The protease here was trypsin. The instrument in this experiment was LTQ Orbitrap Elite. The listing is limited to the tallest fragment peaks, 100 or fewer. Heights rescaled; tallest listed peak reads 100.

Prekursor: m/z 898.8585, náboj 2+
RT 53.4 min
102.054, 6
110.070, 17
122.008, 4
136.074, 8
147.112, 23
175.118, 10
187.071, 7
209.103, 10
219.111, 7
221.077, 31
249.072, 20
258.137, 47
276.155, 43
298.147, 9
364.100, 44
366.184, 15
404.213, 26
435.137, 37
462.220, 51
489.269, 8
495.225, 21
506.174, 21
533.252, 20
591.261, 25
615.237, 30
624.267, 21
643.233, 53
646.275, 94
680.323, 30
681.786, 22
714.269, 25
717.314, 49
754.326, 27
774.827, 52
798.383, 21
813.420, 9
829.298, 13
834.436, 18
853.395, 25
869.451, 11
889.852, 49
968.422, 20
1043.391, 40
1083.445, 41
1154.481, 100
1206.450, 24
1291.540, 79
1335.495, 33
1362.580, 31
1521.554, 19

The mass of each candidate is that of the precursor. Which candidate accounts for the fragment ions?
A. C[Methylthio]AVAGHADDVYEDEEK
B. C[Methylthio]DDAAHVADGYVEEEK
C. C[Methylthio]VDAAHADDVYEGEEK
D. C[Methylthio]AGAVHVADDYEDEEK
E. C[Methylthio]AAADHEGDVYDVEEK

Candidate C, C[Methylthio]VDAAHADDVYEGEEK. The number of matched b and y ions is 3 for A, 6 for B, 25 for C, 3 for D and 3 for E.

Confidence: 99%
Marked peaks: 102.054: E immonium | 110.070: H immonium | 122.008: a1+ | 136.074: Y immonium | 147.112: y1+ | 187.071: int(DA) | 209.103: int(AH) | 221.077: a2+ | 249.072: b2+ | 276.155: y2+ | 364.100: b3+ | 435.137: b4+ | 462.220: y4+ | 506.174: b5+ | 591.261: y5+ | 615.237: a6+ | 643.233: b6+ | 646.275: y11++ | 714.269: b7+ | 717.314: y13++ | 754.326: y6+ | 774.827: y14++ | 829.298: b8+ | 853.395: y7+ | 889.852: precursor-H2O++ | 968.422: y8+ | 1043.391: b10+ | 1083.445: y9+ | 1154.481: y10+ | 1206.450: b11+ | 1291.540: y11+ | 1335.495: b12+ | 1362.580: y12+ | 1521.554: b14+